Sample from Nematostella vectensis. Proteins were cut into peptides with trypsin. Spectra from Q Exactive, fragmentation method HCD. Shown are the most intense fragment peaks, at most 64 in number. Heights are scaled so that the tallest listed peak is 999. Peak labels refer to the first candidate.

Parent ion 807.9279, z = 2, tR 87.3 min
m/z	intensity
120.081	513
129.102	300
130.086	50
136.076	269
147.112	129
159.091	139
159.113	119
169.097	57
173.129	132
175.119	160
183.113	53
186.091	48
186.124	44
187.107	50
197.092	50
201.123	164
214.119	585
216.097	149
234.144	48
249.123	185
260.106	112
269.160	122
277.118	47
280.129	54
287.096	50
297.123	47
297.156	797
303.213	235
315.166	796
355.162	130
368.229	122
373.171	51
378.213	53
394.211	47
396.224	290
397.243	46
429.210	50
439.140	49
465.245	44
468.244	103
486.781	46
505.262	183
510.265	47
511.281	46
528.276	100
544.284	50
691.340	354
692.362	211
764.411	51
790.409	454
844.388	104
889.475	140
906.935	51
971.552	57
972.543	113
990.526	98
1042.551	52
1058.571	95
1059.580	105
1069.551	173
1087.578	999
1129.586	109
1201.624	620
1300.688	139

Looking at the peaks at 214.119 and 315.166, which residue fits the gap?
The spacing of 101.047 matches threonine (T), whose residue mass is 101.048.

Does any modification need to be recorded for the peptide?
Negative.

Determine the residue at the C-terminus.
K, that is, lysine.

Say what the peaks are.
{"y1 +K": 147.112, "y5": 505.262, "y6 +W": 691.340, "y7 +V": 790.409, "y8 +V": 889.475, "y9 +T": 990.526, "y10 +P": 1087.578, "y11 +N": 1201.624, "y12 +V": 1300.688, "b2 +VN": 214.119, "b3 +T": 315.166, "b5 +VN": 528.276, "y1-H2O": 129.102, "y1-NH3": 130.086, "y2-NH3": 201.123, "y13-H2O^2+": 692.362, "b2-NH3": 197.092, "b3-H2O": 297.156, "b4-H2O": 396.224, "b5-H2O": 510.265, "a2": 186.124, "int. NT": 216.097, "int. PTVV": 397.243, "int. NTVN": 429.210, "W immonium": 159.091}

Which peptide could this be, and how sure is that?
#1 VNTVNPTVVWTDAAK (confident)

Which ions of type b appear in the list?
b2, b3 and b5.

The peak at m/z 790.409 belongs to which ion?
Ion y7 is the peak at m/z 790.409: the last 7 residues (VWTDAAK), charge 1+.

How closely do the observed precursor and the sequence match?
The m/z should be 807.9279 in theory, so the error is 0.0 ppm.

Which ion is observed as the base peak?
That's y10 at m/z 1087.578, in other words the last 10 residues (PTVVWTDAAK), charge 1+.